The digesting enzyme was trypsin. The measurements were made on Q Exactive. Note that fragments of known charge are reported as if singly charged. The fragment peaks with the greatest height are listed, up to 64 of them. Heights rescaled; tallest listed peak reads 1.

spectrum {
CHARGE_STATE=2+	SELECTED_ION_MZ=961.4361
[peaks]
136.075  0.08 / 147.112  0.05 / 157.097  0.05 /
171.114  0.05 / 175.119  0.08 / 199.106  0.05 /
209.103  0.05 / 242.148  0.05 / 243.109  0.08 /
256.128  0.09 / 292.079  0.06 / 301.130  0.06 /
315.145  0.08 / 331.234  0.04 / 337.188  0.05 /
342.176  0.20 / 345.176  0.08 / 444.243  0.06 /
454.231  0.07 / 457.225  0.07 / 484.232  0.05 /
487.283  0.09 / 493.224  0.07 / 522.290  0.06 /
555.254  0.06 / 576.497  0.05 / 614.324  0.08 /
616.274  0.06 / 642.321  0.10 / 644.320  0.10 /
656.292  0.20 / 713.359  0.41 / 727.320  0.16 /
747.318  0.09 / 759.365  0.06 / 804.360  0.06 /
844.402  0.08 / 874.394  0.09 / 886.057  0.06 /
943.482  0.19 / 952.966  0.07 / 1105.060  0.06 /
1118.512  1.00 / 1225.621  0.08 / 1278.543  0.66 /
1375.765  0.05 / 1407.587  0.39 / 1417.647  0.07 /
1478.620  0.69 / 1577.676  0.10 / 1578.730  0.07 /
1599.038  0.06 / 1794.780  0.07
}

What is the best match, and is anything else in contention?
KSEVAEC(cam)PFFAYGC(cam)TR
Posterior probability: 0.99

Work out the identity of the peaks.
{"imm(Y)": 136.075, "internal VA": 171.114, "y1": 175.119, "b2-NH3": 199.106, "b3": 345.176, "b4": 444.243, "y4": 493.224, "b6": 644.320, "y5": 656.292, "y6": 727.320, "b7": 804.360, "y7": 874.394, "y9": 1118.512, "y10": 1278.543, "y11": 1407.587, "y12": 1478.620, "y13": 1577.676}